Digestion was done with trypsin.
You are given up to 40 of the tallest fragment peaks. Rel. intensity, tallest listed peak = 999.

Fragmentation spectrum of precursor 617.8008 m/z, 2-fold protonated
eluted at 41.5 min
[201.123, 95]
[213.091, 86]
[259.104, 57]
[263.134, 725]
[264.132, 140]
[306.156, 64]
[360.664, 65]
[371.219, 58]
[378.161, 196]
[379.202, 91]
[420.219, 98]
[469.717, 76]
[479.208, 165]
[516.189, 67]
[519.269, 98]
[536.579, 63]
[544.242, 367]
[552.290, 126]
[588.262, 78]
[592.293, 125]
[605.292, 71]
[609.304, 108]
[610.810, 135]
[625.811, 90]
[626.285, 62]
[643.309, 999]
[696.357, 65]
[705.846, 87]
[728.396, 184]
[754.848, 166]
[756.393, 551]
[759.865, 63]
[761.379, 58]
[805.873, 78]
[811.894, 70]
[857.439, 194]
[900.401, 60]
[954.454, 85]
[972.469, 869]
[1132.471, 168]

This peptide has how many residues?
The peptide has 11 residues.

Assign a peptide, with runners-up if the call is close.
RSENGVITDPF
Posterior probability: 99%
Not ruled out: n/a

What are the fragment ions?
y2	263.134
y3	378.161
b8-H2O++	420.219
y4	479.208
b5	544.242
y5	592.293
b6-NH3	626.285
b6	643.309
a7	728.396
b7	756.393
b8	857.439
b9-H2O	954.454
b9	972.469

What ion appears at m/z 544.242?
m/z 544.242 is due to b5, that is, the first 5 residues (RSENG), charge 1+.

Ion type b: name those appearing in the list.
b5, b6, b7, b8 and b9.

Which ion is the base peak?
m/z 643.309 is b6: the first 6 residues (RSENGV), charge 1+.

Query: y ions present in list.
y2, y3, y4 and y5.